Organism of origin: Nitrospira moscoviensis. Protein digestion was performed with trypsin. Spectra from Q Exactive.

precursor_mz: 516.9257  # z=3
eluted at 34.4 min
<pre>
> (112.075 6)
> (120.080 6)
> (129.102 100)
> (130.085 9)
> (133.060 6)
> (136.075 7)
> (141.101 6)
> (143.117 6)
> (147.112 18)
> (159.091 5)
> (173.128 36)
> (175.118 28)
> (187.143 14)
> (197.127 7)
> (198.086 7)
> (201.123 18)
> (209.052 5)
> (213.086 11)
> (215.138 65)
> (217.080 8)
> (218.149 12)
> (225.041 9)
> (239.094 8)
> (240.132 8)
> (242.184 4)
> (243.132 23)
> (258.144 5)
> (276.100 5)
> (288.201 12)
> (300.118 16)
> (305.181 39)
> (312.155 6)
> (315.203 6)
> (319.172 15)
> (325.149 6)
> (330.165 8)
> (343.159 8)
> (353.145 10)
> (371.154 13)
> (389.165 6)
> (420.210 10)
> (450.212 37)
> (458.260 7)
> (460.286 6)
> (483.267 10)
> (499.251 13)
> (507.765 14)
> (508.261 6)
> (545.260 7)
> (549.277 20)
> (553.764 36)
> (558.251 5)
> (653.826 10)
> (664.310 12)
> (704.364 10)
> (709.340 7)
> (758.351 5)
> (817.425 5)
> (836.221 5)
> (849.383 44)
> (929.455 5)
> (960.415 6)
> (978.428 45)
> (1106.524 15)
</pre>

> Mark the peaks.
{"173.128": "internal SI-CO", "175.118": "y1", "201.123": "internal SI", "215.138": "a2", "217.080": "internal ES", "240.132": "internal KE-H2O", "242.184": "internal IK", "243.132": "b2", "258.144": "internal KE", "276.100": "internal MGS", "312.155": "b3-H2O", "319.172": "y3", "330.165": "b3", "343.159": "internal QDV", "450.212": "y4", "458.260": "internal ESIK", "545.260": "y10-NH3++", "549.277": "y5", "553.764": "y10++", "653.826": "y12++", "664.310": "y6", "709.340": "y13-H2O++", "849.383": "y8", "960.415": "y9-H2O", "978.428": "y9", "1106.524": "y10"}

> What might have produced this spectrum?
IESIKEGQDVMGSR
P(correct): 0.99

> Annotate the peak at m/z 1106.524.
At m/z 1106.524: y10, corresponding to the last 10 residues (KEGQDVMGSR), charge 1+.

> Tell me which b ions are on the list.
b2 and b3.

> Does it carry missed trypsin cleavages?
1, located after K5.

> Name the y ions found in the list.
y1, y3, y4, y5, y6, y8, y9, y10 and y12.